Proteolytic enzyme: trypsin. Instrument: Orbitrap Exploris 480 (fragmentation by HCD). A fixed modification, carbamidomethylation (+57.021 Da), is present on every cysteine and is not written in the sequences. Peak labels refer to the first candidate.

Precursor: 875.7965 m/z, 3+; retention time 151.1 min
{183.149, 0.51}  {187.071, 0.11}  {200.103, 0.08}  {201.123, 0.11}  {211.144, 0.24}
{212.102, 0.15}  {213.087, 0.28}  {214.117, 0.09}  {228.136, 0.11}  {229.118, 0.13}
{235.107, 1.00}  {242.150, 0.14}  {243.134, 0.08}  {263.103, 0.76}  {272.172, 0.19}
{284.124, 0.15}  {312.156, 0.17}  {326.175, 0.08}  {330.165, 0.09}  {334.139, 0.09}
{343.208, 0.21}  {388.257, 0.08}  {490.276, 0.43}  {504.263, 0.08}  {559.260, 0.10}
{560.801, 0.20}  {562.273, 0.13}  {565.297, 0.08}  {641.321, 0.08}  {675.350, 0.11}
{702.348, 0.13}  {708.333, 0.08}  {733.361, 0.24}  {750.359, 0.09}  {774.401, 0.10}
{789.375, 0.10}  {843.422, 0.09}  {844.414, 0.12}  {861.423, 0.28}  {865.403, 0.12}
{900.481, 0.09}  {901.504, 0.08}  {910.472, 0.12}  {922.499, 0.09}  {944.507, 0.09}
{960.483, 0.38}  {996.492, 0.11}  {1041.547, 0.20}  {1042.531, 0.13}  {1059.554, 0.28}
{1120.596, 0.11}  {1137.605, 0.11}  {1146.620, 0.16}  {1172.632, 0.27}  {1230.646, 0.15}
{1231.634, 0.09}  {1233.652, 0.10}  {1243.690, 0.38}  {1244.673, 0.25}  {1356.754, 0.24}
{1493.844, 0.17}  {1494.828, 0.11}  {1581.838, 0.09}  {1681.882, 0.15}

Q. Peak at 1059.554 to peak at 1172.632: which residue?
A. The residue mass of leucine or isoleucine (L/I) is 113.084, which matches the gap of 113.078.

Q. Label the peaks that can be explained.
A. y3 (343.208), y4 (490.276), y6 (733.361), y7 (861.423), y8 (960.483), y9 (1059.554), y10 (1172.632), y11 (1243.690), y12 (1356.754), y13 (1493.844), y15 (1681.882), y19++ (1041.547), y21++ (1146.620), b2 (263.103), b3 (334.139), y7-H2O (843.422), y9-NH3 (1042.531), y21-H2O++ (1137.605), a2 (235.107), int. PI-CO (183.149), int. IS (201.123), int. PI (211.144), int. VQ (228.136), int. EL (243.134), int. ISE-H2O (312.156), int. ISE (330.165)

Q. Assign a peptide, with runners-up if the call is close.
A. DFAPISELATSHLALVVQQDFPAR (firm)

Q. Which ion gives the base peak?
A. At m/z 235.107 the ion is a2, which denotes the first 2 residues (DF), charge 1+, minus CO.

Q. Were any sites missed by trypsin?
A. No, none.

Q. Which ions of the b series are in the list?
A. b2 and b3.

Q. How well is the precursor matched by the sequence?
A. Compared with the calculated m/z (875.7939), the error amounts to +3.0 ppm.